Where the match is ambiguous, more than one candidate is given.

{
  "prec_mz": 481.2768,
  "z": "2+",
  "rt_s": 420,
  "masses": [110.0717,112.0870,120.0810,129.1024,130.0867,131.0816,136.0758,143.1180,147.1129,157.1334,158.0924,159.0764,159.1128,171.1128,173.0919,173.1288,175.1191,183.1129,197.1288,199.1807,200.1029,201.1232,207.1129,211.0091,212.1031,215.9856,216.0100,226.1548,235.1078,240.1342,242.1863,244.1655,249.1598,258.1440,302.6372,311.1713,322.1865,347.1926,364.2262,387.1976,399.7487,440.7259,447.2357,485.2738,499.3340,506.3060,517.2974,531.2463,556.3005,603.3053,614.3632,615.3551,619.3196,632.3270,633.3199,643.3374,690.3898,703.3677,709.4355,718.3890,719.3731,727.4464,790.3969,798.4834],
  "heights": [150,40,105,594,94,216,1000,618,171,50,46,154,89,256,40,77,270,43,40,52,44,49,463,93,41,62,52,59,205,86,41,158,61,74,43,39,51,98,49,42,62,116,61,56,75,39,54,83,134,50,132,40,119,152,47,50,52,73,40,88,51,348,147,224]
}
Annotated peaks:
- y(1), 147.1129
- y(2), 244.1655
- y(4), 499.3340
- y(5), 614.3632
- y(6), 727.4464
- y(6)²⁺, 364.2262
- y(7), 798.4834
- y(7)²⁺, 399.7487
- b(2), 235.1078
- b(5), 619.3196
- b(6), 718.3890
- y(1)-H2O, 129.1024
- y(1)-NH3, 130.0867
- y(2)-H2O, 226.1548
- y(6)-H2O, 709.4355
- a(2), 207.1129
- a(6), 690.3898
- imm(R-NH3), 112.0870
- imm(Y), 136.0758
Call: YALDRVPK
Estimated confidence: near certain
Close rivals: nothing close
Mods: none
Error: -0.2 ppm
Bond coverage: 7 of 7
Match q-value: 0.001
Protein: Suppressor of forked domain-containing protein (LOC100829074, I1GY59)
Position in protein: 301-308
Organism: Brachypodium distachyon

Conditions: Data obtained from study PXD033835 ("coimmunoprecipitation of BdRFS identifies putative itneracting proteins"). The biological source of the sample is Brachypodium distachyon. Sample details: material: leaf; health: healthy; extract: co-immunoprecipitation eluate, in-gel trypsin digest. Digestion of the proteins employed trypsin. Setup: Q Exactive HF, HCD.